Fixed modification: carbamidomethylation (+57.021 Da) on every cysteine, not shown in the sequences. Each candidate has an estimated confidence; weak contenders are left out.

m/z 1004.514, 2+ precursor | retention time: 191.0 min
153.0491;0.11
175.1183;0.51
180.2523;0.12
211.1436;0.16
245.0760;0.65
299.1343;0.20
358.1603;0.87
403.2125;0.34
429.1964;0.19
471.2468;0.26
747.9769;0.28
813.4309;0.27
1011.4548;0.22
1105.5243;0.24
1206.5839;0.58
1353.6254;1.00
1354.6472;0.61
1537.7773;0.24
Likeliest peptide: DELIAIFTANSTSLEPMR [strong, 90%]
Mods: none
Elemental formula: C87H142N22O30S
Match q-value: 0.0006
Order taken from the database: D1-E2, A5-I6, A9-E15, P16-M17
Ions assigned: 175.1183 -> y1 | 245.0760 -> b2 | 358.1603 -> b3 | 403.2125 -> y3 | 471.2468 -> b4 | 1105.5243 -> y10 | 1206.5839 -> y11 | 1353.6254 -> y12 | 1537.7773 -> y14

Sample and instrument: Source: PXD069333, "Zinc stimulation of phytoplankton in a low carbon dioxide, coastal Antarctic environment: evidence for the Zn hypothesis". Experimental condition: organism: marine phytoplankton community (marine metagenome); material: seawater particulate biomass on GFF filter; setting: coastal Antarctic surface ocean, shipboard incubation; treatment: unamended control. enzyme=trypsin. The measurements were made on Orbitrap Fusion.